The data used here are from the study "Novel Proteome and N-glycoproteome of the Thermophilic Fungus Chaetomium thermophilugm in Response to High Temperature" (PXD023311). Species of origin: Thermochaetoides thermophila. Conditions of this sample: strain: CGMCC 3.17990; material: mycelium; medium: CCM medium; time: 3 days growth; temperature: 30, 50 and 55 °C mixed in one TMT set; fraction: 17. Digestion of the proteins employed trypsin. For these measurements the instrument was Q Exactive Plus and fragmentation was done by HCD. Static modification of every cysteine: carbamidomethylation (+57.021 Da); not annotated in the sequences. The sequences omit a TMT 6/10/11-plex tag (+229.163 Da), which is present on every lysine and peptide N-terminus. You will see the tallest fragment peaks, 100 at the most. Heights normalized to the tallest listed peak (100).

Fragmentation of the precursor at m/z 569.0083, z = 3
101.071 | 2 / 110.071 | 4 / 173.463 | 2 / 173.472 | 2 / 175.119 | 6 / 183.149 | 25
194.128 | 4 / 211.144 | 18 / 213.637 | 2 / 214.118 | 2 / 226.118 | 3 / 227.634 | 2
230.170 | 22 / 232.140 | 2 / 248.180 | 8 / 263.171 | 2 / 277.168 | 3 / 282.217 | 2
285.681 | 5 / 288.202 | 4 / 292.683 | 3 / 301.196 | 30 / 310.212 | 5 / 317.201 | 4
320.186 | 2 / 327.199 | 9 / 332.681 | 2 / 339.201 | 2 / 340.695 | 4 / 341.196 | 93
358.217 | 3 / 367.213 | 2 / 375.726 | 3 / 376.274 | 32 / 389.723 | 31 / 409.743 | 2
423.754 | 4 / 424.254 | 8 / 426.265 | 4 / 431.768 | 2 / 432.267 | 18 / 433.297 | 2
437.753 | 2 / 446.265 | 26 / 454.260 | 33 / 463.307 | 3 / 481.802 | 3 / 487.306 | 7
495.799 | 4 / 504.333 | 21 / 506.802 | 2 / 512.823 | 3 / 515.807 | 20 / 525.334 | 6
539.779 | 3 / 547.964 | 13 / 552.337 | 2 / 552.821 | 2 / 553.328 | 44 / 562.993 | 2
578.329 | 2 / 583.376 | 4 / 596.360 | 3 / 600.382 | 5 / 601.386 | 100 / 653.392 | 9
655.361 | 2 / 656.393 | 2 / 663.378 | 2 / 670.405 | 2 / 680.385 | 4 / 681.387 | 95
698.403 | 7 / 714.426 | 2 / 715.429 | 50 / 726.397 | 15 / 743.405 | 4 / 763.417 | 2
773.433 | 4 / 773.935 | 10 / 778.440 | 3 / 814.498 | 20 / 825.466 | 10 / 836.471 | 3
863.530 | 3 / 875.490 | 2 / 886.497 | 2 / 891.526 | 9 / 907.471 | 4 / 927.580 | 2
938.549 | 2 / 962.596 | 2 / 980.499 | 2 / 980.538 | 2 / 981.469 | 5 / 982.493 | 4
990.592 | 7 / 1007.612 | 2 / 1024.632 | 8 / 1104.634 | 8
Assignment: SHVQPLVNPQK
Confidence in the match: 99%
PTMs: only the fixed ones
Elemental formula: C71[13C]8H131N19[15N]2O20
Theoretical neutral mass: 1704.0088 Da
Intensity explained: 78%
Backbone bonds with an ion: 10 of 10
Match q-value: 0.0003
Species: Chaetomium thermophilum
Precursor neutral mass: 1704.003 Da
Residues whose order the peaks leave open: none
Peaks accounted for:
  601.39 y3
  681.39 b4
  341.20 b4^2+
  715.43 y4
  553.33 b3
  454.26 b2
  376.27 y1
  389.72 b5^2+
  301.20 y3^2+
  446.27 b6^2+
  183.15 int. PL-CO
  230.17 tag ion
  504.33 y2
  814.50 y5
  211.14 int. PL
  891.53 b6
  327.20 int. LVN
  653.39 a4
  1024.63 y7
  1104.63 b8
  424.25 int. PLVN
  990.59 b7
  487.31 y2-NH3
  698.40 y4-NH3
  525.33 a3
  310.21 int. PLV
  426.27 a2
  495.80 b7^2+
  110.07 immonium H
  583.38 y3-H2O
  317.20 b1
  277.17 b3^2+
  778.44 b5
  863.53 a6
  292.68 y3-NH3^2+
  358.22 y4^2+
  226.12 int. QP
  512.82 y7^2+
  552.82 b8^2+
  663.38 b4-H2O
  962.60 a7
  227.63 b2^2+
  339.20 int. QPL
  927.58 y6
  437.75 b6-NH3^2+
  214.12 int. VN
  1007.61 y7-NH3
  101.07 immonium Q
  332.68 b4-NH3^2+